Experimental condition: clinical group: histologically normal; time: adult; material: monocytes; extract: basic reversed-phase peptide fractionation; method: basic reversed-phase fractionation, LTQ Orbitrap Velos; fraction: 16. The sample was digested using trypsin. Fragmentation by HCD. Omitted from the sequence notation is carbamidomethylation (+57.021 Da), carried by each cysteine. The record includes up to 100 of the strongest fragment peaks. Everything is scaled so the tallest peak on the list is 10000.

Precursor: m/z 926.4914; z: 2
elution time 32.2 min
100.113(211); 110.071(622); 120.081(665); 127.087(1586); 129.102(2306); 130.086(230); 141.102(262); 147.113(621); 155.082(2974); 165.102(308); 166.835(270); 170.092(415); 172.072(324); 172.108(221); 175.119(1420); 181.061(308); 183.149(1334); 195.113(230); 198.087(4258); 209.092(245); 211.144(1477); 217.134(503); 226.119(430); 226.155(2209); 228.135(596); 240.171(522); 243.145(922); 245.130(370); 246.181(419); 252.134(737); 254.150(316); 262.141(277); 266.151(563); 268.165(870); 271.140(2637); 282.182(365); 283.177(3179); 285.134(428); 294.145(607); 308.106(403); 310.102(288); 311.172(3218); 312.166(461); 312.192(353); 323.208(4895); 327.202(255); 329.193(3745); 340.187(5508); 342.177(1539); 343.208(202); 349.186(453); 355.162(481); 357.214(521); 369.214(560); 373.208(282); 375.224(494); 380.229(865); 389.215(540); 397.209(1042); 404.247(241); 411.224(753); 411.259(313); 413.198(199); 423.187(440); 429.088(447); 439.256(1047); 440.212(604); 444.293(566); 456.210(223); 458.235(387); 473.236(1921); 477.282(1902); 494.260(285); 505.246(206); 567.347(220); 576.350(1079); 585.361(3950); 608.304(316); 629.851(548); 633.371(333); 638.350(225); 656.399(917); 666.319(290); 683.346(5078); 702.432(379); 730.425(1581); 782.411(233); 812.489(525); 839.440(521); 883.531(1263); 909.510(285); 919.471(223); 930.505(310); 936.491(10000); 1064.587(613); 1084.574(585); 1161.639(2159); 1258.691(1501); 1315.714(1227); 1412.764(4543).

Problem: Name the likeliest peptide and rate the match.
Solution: (carb)-GPLEPGPPKPGVPQEPGR
Estimated confidence: very high

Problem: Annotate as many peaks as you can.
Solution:
175.12,y1 +R
329.19,y3 +PG
458.24,y4 +E
683.35,y6 +PQ
782.41,y7 +V
839.44,y8 +G
936.49,y9 +P
1064.59,y10 +K
1161.64,y11 +P
1258.69,y12 +P
629.85,y12++
1315.71,y13 +G
1412.76,y14 +P
198.09,b2 +(carb)-GP
311.17,b3 +L
440.21,b4 +E
312.17,y3-NH3
666.32,y6-NH3
919.47,y9-NH3
170.09,a2
283.18,a3
127.09,int PG-CO
155.08,int PG
183.15,int PL-CO
195.11,int PP
211.14,int PL
226.12,int PQ
226.16,int PK
252.13,int PGP
254.15,int PGV
323.21,int PPK
340.19,int PLE
349.19,int PGPP
355.16,int PQE
380.23,int GPPK
397.21,int LEPG
477.28,int PGPPK
494.26,int PLEPG
576.35,int PPKPGV
608.30,int PGVPQE

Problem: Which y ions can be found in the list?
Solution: y1, y3, y4, y6, y7, y8, y9, y10, y11, y12, y13 and y14.

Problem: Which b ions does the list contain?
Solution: b2, b3 and b4.

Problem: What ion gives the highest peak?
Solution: The signal at m/z 936.491 is annotated y9: the last 9 residues (PGVPQEPGR), charge 1+.

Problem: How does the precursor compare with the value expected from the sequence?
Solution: Referenced to the computed m/z of 926.4892, the error is +2.3 ppm.